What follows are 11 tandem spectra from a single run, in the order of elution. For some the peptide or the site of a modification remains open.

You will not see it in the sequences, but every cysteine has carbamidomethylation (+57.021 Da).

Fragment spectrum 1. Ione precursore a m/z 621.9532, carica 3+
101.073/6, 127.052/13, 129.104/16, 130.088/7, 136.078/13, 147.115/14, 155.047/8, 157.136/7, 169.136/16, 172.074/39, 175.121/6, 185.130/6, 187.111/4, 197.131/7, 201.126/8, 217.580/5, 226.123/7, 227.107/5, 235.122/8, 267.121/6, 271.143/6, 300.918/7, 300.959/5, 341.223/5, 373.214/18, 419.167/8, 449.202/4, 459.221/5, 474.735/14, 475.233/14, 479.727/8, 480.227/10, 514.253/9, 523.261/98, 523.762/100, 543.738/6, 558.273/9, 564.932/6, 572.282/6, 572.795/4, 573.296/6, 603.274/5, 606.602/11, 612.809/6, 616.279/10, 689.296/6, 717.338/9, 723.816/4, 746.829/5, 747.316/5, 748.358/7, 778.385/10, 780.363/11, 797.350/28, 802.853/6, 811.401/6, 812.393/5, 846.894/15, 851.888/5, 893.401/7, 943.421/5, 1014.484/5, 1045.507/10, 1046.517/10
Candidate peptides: {"GNVCH(ox)HHLDYQNPEK": "30%", "GNVCHH(ox)HLDYQNPEK": "30%", "GNVCHHH(ox)LDYQNPEK": "10%"}
The doubt is over which residue is modified.
Peak labels (top candidate): y1 at 147.12, y3 at 373.21, y3^2+ at 187.11, y6 at 778.39, y7 at 893.40, y9^2+ at 572.28, y11^2+ at 717.34, y12^2+ at 797.35, y13^2+ at 846.89, y13^3+ at 564.93, b2 at 172.07, b3 at 271.14, b9^2+ at 543.74, b11^2+ at 689.30, y1-H2O at 129.10, y1-NH3 at 130.09, b2-NH3 at 155.05, p-NH3^3+ at 616.28, Q immonium at 101.07, Y immonium at 136.08

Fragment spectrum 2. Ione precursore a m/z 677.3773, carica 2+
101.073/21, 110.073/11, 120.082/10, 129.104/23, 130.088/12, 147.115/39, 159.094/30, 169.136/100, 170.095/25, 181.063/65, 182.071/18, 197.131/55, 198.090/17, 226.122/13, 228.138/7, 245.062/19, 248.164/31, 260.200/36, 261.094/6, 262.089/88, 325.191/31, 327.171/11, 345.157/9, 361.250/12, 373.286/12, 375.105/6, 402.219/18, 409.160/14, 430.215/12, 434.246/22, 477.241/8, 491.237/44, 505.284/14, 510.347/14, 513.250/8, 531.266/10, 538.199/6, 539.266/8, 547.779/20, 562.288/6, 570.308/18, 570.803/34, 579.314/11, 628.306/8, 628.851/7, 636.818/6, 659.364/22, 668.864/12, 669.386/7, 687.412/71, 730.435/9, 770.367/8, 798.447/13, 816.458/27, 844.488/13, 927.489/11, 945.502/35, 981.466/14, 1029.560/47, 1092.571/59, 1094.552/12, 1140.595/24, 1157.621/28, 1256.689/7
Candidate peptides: {"PVQGQNGYHIIK": "99%"}
Mass error: +14.7 ppm
Explained intensity: 45%
Organism: Carnobacterium divergens
Order not shown by the fragments: G4-N6, G7-Y8
Peak labels: y1 at 147.12, y2 at 260.20, y3 at 373.29, y4 at 510.35, y6 at 730.44, y9 at 1029.56, y10 at 1157.62, y10^2+ at 579.31, y11 at 1256.69, y11^2+ at 628.85, b2 at 197.13, b3 at 325.19, b9 at 981.47, b9^2+ at 491.24, b10 at 1094.55, b10^2+ at 547.78, y1-H2O at 129.10, y1-NH3 at 130.09, y10-NH3 at 1140.60, y10-NH3^2+ at 570.80, b10-NH3^2+ at 539.27, a2 at 169.14, p-NH3^2+ at 668.86, int VQ at 228.14, Q immonium at 101.07, H immonium at 110.07

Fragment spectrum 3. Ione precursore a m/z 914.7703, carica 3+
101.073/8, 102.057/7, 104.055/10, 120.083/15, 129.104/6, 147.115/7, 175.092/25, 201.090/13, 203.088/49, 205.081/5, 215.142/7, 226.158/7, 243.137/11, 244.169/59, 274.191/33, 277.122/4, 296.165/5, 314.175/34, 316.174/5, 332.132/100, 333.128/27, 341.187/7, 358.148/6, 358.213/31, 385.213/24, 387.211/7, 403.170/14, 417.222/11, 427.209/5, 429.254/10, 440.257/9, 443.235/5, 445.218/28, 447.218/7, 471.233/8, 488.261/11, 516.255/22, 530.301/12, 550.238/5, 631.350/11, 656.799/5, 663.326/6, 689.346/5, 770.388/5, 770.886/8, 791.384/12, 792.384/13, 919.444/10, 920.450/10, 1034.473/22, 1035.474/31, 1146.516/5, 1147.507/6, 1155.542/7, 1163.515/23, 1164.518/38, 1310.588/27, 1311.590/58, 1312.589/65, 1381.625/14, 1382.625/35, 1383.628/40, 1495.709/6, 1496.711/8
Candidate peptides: {"FGQVENITDKEYYTNSYHYDVR as its M+1 isotope": "40%", "FGQVENITDKEYYTN(deam)SYHYDVR": "5%"}
Either deamidation, or the instrument picked a heavier isotope.
Peak labels (top candidate): y2 at 274.19, y5 at 689.35, y8-H2O at 1035.47, y18-H2O^2+ at 1146.52, b7-H2O at 770.39, F immonium at 120.08

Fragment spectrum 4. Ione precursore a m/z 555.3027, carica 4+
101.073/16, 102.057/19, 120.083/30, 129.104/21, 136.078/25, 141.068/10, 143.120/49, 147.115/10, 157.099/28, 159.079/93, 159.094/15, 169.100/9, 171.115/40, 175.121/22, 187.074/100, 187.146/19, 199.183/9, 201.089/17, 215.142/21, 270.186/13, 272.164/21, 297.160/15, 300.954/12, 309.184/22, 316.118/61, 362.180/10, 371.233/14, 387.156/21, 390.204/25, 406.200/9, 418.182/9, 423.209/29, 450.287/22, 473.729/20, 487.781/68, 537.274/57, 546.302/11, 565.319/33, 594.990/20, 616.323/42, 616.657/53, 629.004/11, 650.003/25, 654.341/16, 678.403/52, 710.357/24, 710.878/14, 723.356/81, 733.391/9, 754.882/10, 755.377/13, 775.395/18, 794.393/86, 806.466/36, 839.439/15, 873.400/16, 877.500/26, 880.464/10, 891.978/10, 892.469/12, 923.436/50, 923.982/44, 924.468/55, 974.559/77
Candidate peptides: {"VGITPLQHM(ox)SYPAQLDFKR as its M+1 isotope": "90%", "VGITPLQH(ox)MSYPAQLDFKR as its M+1 isotope": "5%"}
The doubt is over which residue is modified.
Explained intensity: 38%
Order not shown by the fragments: V1-G2, P5-Q7, H8-Y11, F17-K18
Peak labels (top candidate): y1 at 175.12, y3 at 450.29, y4 at 565.32, y5 at 678.40, y6 at 806.47, y7 at 877.50, y8 at 974.56, y8^2+ at 487.78, y12^2+ at 754.88, y15^2+ at 923.98, y15^3+ at 616.32, y16^3+ at 650.00, b2 at 157.10, b3 at 270.19, b4 at 371.23, y15-CH4SO^2+ at 891.98, a2 at 129.10, int GIT at 272.16, int PAQ at 297.16, Q immonium at 101.07, F immonium at 120.08, Y immonium at 136.08, y15^3+ 13C at 616.66

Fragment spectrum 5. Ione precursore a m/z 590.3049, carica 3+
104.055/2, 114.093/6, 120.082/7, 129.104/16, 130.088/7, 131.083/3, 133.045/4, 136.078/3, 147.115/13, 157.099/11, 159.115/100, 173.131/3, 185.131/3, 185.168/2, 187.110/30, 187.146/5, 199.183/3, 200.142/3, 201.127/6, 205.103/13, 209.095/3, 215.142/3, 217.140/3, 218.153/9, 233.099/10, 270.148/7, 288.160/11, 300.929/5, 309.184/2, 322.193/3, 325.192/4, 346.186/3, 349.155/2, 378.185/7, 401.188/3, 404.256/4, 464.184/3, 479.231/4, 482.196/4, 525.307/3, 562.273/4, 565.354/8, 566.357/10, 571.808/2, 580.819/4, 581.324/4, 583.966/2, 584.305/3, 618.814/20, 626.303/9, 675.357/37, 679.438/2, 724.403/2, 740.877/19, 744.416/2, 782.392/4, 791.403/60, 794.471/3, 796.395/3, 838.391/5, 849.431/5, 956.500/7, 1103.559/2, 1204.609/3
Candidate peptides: {"SVTMIIREPDFTCAK as its M+1 isotope": "99%"}
Explained intensity: 76%
Order not shown by the fragments: S1-V2, R7-E8, P9-D10
Peak labels: y1 at 147.12, y2 at 218.15, y3 at 378.19, y4 at 479.23, y5 at 626.30, y7 at 838.39, y9^2+ at 562.27, y10^2+ at 618.81, y11^2+ at 675.36, y12^2+ at 740.88, y13^2+ at 791.40, b2 at 187.11, b3 at 288.16, b10^2+ at 571.81, y1-H2O at 129.10, y1-NH3 at 130.09, y2-H2O at 200.14, y2-NH3 at 201.13, y13-H2O^2+ at 782.39, b3-H2O at 270.15, b4-H2O at 401.19, a2 at 159.12, p-H2O^3+ at 583.97, int TM-CO at 205.10, int TM at 233.10, int TMI at 346.19, M immonium at 104.06, F immonium at 120.08, C(cam) immonium at 133.05, p-H2O^3+ 13C at 584.31

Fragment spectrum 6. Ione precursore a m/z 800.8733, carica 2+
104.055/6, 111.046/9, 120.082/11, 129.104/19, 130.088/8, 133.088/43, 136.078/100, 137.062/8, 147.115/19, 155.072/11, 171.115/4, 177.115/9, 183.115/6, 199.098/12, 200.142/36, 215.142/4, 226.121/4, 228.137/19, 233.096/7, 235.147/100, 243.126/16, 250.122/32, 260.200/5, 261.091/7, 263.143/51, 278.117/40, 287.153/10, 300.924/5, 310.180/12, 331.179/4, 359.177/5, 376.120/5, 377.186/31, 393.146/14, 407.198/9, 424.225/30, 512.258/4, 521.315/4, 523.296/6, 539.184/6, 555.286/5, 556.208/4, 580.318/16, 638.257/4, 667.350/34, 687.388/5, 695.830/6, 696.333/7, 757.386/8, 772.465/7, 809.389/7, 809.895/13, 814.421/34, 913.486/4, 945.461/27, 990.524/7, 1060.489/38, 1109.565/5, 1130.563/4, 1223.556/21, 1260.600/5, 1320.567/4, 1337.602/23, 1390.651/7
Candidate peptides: {"VYNYDMFSGVNYK as its M+1 isotope": "99%"}
Explained intensity: 68%
Organism: Carnobacterium divergens
Order not shown by the fragments: V1-Y2
Peak labels: y1 at 147.12, y2 at 310.18, y3 at 424.23, y4 at 523.30, y5 at 580.32, y6 at 667.35, y7 at 814.42, y8 at 945.46, y9 at 1060.49, y10 at 1223.56, y11 at 1337.60, b2 at 263.14, b3 at 377.19, y1-H2O at 129.10, y1-NH3 at 130.09, y3-NH3 at 407.20, y11-NH3 at 1320.57, b3-H2O at 359.18, b5-NH3 at 638.26, a2 at 235.15, int YN-CO at 250.12, int YN at 278.12, int NYD at 393.15, int YNYD at 556.21, M immonium at 104.06, F immonium at 120.08, Y immonium at 136.08

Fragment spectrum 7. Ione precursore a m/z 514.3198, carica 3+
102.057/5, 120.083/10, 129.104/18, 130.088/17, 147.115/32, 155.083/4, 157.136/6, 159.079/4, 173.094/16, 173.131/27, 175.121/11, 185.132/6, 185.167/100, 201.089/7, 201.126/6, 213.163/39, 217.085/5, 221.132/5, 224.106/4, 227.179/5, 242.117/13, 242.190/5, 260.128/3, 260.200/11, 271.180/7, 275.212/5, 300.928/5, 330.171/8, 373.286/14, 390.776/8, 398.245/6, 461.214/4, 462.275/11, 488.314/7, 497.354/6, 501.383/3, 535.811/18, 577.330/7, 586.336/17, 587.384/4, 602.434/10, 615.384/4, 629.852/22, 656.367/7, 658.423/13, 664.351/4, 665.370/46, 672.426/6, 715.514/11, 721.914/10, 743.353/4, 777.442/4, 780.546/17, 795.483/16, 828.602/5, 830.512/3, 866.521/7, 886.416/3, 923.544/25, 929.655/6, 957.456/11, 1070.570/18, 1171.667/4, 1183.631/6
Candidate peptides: {"SISEIMVPPVVIKK as its M+1 isotope": "60%"}
Peak labels: y1 at 147.12, y2 at 275.21, y7 at 780.55, y7^2+ at 390.78, b2 at 201.13, y1-H2O at 129.10, y1-NH3 at 130.09, a2 at 173.13, E immonium at 102.06

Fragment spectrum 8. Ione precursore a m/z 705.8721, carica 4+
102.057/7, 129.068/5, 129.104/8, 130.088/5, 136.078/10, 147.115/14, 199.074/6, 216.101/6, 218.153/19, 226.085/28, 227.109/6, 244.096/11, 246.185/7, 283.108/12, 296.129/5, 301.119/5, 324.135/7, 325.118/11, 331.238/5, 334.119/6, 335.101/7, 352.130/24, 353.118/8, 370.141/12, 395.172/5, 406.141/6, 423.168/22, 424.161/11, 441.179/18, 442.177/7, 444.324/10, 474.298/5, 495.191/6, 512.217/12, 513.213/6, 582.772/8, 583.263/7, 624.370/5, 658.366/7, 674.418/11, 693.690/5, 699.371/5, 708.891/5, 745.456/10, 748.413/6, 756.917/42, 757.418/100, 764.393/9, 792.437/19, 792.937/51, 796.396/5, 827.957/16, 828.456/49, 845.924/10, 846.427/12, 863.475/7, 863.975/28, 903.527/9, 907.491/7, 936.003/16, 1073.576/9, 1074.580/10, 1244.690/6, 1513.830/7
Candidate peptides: {"VPGIAATKFDHEFNYPESAASIIDVK as its M+1 isotope": "90%"}
Explained intensity: 14%
Order not shown by the fragments: V1-N14, P16-E17, S18-A19, S21-I22, I23-D24
Peak labels: y1 at 147.12, y2 at 246.19, y4 at 474.30, y6 at 674.42, y7 at 745.46, y9 at 903.53, b14^2+ at 764.39, b15^2+ at 845.92, y1-H2O at 129.10, y1-NH3 at 130.09, E immonium at 102.06, Y immonium at 136.08, b15^2+ 13C at 846.43

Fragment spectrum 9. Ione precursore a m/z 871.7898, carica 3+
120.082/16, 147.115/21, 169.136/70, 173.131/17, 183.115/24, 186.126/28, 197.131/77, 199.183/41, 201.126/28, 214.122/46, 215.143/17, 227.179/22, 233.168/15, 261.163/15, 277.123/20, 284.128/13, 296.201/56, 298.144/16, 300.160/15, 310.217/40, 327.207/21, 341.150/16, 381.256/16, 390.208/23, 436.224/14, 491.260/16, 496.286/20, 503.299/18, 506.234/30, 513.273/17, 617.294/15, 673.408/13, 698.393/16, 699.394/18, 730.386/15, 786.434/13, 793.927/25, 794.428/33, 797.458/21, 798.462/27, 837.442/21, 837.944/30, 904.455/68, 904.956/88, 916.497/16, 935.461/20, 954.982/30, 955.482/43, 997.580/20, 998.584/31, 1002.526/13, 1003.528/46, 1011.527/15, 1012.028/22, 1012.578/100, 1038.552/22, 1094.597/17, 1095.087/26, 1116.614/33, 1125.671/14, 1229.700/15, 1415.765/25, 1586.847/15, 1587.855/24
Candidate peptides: {"VTLFELTPAEIDAYIATKEPM(ox)DK as its M+2 isotope": "90%"}
Explained intensity: 28%
Order not shown by the fragments: V1-T2, L3-E5, P8-I15, A16-E19, P20-D22
Peak labels: y1 at 147.12, y4 at 506.23, y8 at 935.46, y16^2+ at 904.46, y17^2+ at 954.98, y18^2+ at 1011.53, b2 at 201.13, y18-H2O^2+ at 1002.53, b2-H2O at 183.12, b3-H2O at 296.20, a2 at 173.13, F immonium at 120.08, y16^2+ 13C at 904.96, y17^2+ 13C at 955.48, y18^2+ 13C at 1012.03

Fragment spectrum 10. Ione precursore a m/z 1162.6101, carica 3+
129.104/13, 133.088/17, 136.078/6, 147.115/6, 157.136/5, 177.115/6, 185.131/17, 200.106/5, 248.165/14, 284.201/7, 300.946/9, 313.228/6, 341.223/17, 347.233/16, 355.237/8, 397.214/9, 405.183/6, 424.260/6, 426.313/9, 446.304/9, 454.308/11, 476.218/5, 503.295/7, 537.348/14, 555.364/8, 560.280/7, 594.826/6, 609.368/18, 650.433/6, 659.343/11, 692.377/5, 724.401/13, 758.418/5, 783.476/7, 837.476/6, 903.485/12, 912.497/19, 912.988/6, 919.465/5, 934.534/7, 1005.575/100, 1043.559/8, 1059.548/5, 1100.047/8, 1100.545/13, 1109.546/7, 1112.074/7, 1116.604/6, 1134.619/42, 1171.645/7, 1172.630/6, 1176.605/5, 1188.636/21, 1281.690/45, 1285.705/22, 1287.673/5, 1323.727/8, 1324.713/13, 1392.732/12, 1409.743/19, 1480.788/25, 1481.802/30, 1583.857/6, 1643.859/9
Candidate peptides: {"IAVGLTLDEMKN(deam)PVTGTTYAQFEPALDYVVTK": "40%"}
Peak labels: y1 at 147.12, y2 at 248.17, y3 at 347.23, y4 at 446.30, y5 at 609.37, y6 at 724.40, y7 at 837.48, y9 at 1005.58, y9^2+ at 503.30, y10 at 1134.62, y11 at 1281.69, y12 at 1409.74, y13 at 1480.79, y14 at 1643.86, y23^2+ at 1287.67, b2 at 185.13, b3 at 284.20, b4 at 341.22, b5 at 454.31, b6 at 555.36, b8 at 783.48, b10 at 1043.56, b11 at 1171.65, b13^2+ at 692.38, b15 at 1583.86, b22^2+ at 1176.61, y1-H2O at 129.10, y10-H2O at 1116.60, y12-NH3 at 1392.73, b6-H2O at 537.35, b7-H2O at 650.43, b18-H2O^2+ at 912.99, a2 at 157.14, a4 at 313.23, a5 at 426.31, int AQ at 200.11, int PALD at 397.21, int QFE at 405.18, int AQFE at 476.22, int PALDY at 560.28, Y immonium at 136.08, y13 13C at 1481.80

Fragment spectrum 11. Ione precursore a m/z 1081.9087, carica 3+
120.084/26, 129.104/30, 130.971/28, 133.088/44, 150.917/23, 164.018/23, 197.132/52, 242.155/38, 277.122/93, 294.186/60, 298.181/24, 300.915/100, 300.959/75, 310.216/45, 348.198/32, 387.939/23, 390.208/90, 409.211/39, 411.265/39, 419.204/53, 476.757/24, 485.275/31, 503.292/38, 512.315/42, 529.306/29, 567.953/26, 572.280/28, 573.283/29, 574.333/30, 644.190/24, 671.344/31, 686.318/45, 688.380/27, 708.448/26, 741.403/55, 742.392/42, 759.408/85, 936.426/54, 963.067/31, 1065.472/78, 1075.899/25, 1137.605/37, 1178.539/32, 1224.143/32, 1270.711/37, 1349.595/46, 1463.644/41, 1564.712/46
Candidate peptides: {"EFLIANAPSIITPVIVTNGNIESYNYDFK as its M+1 isotope": "99%"}
Explained intensity: 67%
Organism: Carnobacterium divergens
Order not shown by the fragments: E1-F2, P8-T12, P13-V16, G19-N20, S23-Y24, F28-K29
Peak labels: y2 at 294.19, y3 at 409.21, y4 at 572.28, y5 at 686.32, y7 at 936.43, y8 at 1065.47, y9 at 1178.54, y11 at 1349.60, y12 at 1463.64, y13 at 1564.71, b2 at 277.12, b3 at 390.21, b4 at 503.29, b5 at 574.33, b6 at 688.38, b7 at 759.41, b12 at 1270.71, y1-H2O at 129.10, b4-H2O at 485.28, b6-NH3 at 671.34, b7-H2O at 741.40, b7-NH3 at 742.39, p-NH3^3+ at 1075.90, int PV at 197.13, int PSI at 298.18, int PVI at 310.22, int PSII at 411.27, int PSIIT at 512.32, F immonium at 120.08, y4 13C at 573.28

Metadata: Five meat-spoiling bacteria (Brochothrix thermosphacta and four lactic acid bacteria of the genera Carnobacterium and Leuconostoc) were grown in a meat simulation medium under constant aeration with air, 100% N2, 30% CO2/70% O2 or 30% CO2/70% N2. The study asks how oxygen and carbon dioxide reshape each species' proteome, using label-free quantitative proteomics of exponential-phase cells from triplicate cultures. Experimental condition: material: bacterial cells; medium: meat simulation medium; time: exponential growth phase. Digestion enzyme: trypsin. MS2 spectra: HCD, acquired on Q Exactive HF-X.